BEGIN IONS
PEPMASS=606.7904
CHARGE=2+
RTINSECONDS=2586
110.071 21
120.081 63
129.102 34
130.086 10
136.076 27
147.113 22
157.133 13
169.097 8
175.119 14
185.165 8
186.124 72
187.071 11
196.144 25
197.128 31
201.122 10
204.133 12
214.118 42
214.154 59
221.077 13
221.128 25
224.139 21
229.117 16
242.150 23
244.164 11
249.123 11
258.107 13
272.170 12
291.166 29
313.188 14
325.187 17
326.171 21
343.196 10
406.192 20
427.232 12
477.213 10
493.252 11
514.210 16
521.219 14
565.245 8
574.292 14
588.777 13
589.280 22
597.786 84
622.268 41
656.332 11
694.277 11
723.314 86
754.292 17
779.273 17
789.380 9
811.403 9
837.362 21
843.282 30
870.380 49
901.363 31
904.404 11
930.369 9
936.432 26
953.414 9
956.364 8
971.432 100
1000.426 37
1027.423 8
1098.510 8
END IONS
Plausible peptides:
* QLTFTTDDSGK (prob. 99%)
Modified residues: none
Formula: C51H81N13O21
Intensity explained: 59%
Protein match: Translin-associated protein X (Tsnax, Q9JHB5)
Precursor neutral mass: 1211.566 Da
Assigned peaks: 147.11 y1, 204.13 y2, 291.17 y3, 406.19 y4, 521.22 y5, 622.27 y6, 723.31 y7, 870.38 y8, 971.43 y9, 242.15 b2, 343.20 b3, 129.10 y1-H2O, 130.09 y1-NH3, 186.12 y2-H2O, 953.41 y9-H2O, 477.21 y9-H2O(2+), 224.14 b2-H2O, 325.19 b3-H2O, 326.17 b3-NH3, 574.29 b5-NH3, 789.38 b7-H2O, 904.40 b8-H2O, 214.15 a2, 597.79 parent-H2O(2+), 221.13 int(TF-CO), 249.12 int(TF), 120.08 Imm-F

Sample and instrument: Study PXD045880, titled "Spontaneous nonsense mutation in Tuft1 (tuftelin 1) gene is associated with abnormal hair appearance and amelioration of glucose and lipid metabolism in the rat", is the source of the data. Sampled organism(s): Rattus norvegicus. The sample: strain: BXH6 recombinant inbred; material: liver; genotype: wild type. The peptides come from proteins digested with trypsin. Fragmentation by HCD; spectra measured on Orbitrap Exploris 480.